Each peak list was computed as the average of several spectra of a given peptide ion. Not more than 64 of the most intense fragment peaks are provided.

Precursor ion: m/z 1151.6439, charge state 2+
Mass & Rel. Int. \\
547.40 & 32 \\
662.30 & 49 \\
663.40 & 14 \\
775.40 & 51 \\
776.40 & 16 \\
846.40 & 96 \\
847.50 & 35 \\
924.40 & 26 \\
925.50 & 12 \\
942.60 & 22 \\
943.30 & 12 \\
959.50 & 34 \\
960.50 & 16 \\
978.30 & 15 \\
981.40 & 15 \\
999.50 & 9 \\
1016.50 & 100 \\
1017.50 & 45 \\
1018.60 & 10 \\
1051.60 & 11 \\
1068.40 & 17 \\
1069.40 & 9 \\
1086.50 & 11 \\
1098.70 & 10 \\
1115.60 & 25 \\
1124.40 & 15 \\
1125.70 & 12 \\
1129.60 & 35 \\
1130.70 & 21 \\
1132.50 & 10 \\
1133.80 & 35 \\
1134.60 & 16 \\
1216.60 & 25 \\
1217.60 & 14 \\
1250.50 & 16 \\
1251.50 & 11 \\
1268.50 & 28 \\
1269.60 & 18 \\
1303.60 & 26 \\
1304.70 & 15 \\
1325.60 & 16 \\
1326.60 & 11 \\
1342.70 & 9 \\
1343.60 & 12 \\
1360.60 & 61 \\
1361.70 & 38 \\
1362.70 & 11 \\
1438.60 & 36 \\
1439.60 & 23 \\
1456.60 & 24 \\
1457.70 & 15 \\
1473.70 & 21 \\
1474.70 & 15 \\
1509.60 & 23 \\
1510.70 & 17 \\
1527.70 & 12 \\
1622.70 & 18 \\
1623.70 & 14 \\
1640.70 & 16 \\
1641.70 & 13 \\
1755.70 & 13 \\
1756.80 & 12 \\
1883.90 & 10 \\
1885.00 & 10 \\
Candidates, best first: {"TVFAPLSLLGSSLGLALDWVSR": 0.99}
Elemental formula: C107H172N26O30
Calculated monoisotopic mass: 2301.2733 Da
Explained intensity: 61%
Cleavages seen: 14 of 21
Explained peaks: 547.40 (y4), 662.30 (y5), 663.40 (y5+i), 775.40 (y6), 776.40 (y6+i), 846.40 (y7), 847.50 (y7+i), 942.60 (b9 or y18²⁺), 959.50 (y8), 960.50 (y8+i), 978.30 (y19²⁺), 999.50 (b10), 1016.50 (y9), 1017.50 (y9+i), 1051.60 (y20²⁺), 1086.50 (b11), 1129.60 (y10), 1130.70 (y10+i), 1216.60 (y11), 1217.60 (y11+i), 1303.60 (y12), 1304.70 (y12+i), 1342.70 (y13-H2O), 1343.60 (b14 or y13-NH3), 1360.60 (y13), 1361.70 (y13+i), 1473.70 (y14), 1474.70 (y14+i), 1527.70 (b16), 1883.90 (y18), 1885.00 (y18+i)

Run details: The biological material was derived from Rattus norvegicus. Fragmented by CID. Fragment m/z values are accurate only to about 0.5.